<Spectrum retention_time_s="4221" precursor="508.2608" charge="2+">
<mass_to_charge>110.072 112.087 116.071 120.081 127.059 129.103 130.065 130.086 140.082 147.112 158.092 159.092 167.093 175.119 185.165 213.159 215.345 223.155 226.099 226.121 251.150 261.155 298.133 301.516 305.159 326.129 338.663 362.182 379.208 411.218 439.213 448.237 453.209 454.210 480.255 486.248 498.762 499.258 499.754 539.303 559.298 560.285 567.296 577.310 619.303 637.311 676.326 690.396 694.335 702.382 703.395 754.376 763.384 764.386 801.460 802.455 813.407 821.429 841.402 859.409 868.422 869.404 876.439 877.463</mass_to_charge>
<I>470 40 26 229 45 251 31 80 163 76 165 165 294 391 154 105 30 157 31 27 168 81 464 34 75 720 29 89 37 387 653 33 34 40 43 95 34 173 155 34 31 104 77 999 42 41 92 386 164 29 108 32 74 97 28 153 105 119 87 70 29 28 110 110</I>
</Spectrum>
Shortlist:
* H(+57.02)MLPTGFR (0.50)
* (+57.02)-HMLPTGFR (0.35)
Taxon: Gallus gallus; Neutral mass: 1014.507 Da
Peak assignments (best match): 110.07 (imm(H)) | 112.09 (imm(R-NH3)) | 120.08 (imm(F)) | 158.09 (y1-NH3) | 167.09 (a1) | 175.12 (y1) | 298.13 (a2) | 305.16 (y2-NH3) | 326.13 (b2) | 338.66 (b6-H2O^2) | 362.18 (y3-NH3) | 379.21 (y3) | 411.22 (y7^2) | 439.21 (b3) | 480.26 (y4) | 499.26 (prec-H2O^2) | 499.75 (prec-NH3^2) | 559.30 (y5-H2O) | 560.29 (y5-NH3) | 577.31 (y5) | 619.30 (b5-H2O) | 637.31 (b5) | 676.33 (b6-H2O) | 690.40 (y6) | 694.34 (b6) | 813.41 (a7) | 821.43 (y7) | 841.40 (b7)

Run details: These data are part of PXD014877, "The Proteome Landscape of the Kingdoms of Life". Experimental condition: organism: Gallus gallus; fraction: high-pH fraction 7. Protein cleavage by trypsin. Spectra were recorded on Q Exactive using HCD fragmentation.